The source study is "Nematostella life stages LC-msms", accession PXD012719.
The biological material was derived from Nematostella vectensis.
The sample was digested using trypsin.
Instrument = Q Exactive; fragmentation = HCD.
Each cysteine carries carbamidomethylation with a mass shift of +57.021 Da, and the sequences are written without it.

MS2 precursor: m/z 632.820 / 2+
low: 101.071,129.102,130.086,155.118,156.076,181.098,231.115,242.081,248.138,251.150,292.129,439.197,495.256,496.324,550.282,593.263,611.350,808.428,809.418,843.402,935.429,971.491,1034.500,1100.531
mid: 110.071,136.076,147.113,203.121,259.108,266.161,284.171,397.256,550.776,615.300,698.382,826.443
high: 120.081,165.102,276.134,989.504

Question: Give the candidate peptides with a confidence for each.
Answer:
* FQYQSDVIHK [0.99]

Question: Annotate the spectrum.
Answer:
mz,ion
147.11,y1
284.17,y2
397.26,y3
496.32,y4
611.35,y5
698.38,y6
826.44,y7
989.50,y8
495.26,y8^2
276.13,b2
439.20,b3
129.10,y1-H2O
130.09,y1-NH3
266.16,y2-H2O
808.43,y7-H2O
809.42,y7-NH3
971.49,y8-H2O
550.28,y9-H2O^2
550.78,y9-NH3^2
259.11,b2-NH3
248.14,a2
251.15,int IH
292.13,int QY
101.07,immonium Q
110.07,immonium H
120.08,immonium F
136.08,immonium Y

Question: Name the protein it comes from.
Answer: Vitellogenin (NEMVEDRAFT_v1g205229, A7S177), residues 24 to 33.